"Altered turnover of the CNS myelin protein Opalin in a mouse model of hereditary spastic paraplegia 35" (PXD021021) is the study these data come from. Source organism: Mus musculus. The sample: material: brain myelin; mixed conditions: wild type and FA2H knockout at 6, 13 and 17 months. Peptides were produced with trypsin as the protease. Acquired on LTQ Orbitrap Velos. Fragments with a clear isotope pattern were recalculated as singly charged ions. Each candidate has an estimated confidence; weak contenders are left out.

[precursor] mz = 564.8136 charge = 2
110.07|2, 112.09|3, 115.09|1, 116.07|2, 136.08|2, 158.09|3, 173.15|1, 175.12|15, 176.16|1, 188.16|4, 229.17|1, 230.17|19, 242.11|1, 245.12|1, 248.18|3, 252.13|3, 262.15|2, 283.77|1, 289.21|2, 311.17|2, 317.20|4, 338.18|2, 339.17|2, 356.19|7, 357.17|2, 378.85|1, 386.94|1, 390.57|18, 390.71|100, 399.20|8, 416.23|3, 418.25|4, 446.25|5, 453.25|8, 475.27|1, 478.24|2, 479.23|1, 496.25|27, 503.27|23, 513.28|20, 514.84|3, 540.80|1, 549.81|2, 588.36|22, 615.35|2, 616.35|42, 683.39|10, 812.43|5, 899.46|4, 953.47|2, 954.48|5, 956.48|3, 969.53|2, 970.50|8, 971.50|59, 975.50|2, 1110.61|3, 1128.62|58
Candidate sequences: {"[TMT6plex]-SEGLPPGSR": "99%"}
Elemental formula: C45[13C]4H82N13[15N]O16 | Calculated mass: 1127.6138 Da | Precursor mass error: -1.0 ppm | Backbone bonds with an ion: 7 of 8
What each peak is:
ion	m/z
immonium R-NH3	112.09
y1-NH3	158.09
y1	175.12
tag ion	230.17
internal-PGS	242.11
y2-NH3	245.12
internal-PPG	252.13
y2	262.15
a1	289.21
b1	317.20
internal-PPGS	339.17
y4-NH3	399.20
y4	416.23
a2	418.25
b2	446.25
a3	475.27
y5-NH3	496.25
b3	503.27
y5	513.28
a4	588.36
b4	616.35
y7	683.39
y8	812.43
p	1128.62